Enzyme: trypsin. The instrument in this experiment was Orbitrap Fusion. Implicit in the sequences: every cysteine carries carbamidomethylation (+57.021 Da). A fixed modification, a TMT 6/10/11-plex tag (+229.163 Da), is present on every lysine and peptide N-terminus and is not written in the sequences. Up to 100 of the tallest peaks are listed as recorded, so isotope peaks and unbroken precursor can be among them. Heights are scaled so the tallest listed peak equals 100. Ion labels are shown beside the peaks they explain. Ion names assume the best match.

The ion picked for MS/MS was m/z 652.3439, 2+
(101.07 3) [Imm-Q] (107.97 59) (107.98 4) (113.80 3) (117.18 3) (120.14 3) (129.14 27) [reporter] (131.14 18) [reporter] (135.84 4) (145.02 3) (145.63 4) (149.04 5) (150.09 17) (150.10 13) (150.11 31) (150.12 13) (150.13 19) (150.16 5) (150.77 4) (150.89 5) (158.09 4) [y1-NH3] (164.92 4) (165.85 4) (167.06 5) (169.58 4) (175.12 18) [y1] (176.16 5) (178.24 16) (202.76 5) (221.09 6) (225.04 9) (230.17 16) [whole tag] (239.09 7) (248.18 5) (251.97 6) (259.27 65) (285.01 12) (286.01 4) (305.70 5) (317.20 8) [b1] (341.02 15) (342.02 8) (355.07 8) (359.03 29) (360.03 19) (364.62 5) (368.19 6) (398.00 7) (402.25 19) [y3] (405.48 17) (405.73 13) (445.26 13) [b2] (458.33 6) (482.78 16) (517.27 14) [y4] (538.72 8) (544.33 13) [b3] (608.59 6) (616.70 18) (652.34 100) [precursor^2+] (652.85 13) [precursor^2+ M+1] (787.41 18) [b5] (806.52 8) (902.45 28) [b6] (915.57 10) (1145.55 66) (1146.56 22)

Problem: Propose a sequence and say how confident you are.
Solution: SQVQDDQVR
Probability: 99%

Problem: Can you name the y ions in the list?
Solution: y1, y3 and y4.